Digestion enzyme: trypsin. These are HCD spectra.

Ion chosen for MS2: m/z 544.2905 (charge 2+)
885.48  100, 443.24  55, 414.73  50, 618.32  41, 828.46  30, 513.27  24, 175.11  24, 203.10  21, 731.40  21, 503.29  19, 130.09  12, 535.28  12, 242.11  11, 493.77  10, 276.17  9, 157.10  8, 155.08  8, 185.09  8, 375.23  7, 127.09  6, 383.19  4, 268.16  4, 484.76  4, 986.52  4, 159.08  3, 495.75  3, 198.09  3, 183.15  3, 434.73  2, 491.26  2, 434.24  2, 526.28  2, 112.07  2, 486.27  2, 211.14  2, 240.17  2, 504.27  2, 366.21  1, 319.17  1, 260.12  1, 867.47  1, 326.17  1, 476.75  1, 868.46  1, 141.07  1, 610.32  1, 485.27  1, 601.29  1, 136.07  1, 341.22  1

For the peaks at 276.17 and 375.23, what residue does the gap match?
It works out to 99.06, which fits valine (V) (residue mass 99.07).

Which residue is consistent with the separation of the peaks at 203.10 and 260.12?
The residue mass of glycine (G) is 57.02, which matches the gap of 57.02.

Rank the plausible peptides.
TTGPLDQVTR
ID confidence: confident, 99%

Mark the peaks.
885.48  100 y8, 443.24  55 y8++, 414.73  50 y7++, 618.32  41 y5, 828.46  30 y7, 513.27  24 unknown, 175.11  24 a2, 203.10  21 b2, 731.40  21 y6, 503.29  19 y4, 130.09  12 unknown, 535.28  12 prec-H2O++, 242.11  11 b3-H2O, 493.77  10 y9++, 276.17  9 y2, 157.10  8 unknown, 155.08  8 int GP, 185.09  8 b2-H2O, 375.23  7 y3, 127.09  6 int GP-CO, 383.19  4 int GPLD, 268.16  4 int GPL, 484.76  4 y9-H2O++, 986.52  4 y9, 159.08  3 int TG, 495.75  3 unknown, 198.09  3 unknown, 183.15  3 int PL-CO, 434.73  2 y8-NH3++, 491.26  2 unknown, 434.24  2 y8-H2O++, 526.28  2 unknown, 112.07  2 unknown, 486.27  2 y4-NH3, 211.14  2 int PL, 240.17  2 unknown, 504.27  2 unknown, 366.21  1 y6++, 319.17  1 unknown, 260.12  1 b3, 867.47  1 y8-H2O, 326.17  1 int PLD, 476.75  1 unknown, 868.46  1 y8-NH3, 141.07  1 int TG-H2O, 610.32  1 unknown, 485.27  1 unknown, 601.29  1 y5-NH3, 136.07  1 unknown, 341.22  1 unknown

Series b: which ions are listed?
b2 and b3.

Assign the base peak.
The annotation at m/z 885.48 is y8, which stands for the last 8 residues (GPLDQVTR), charge 1+.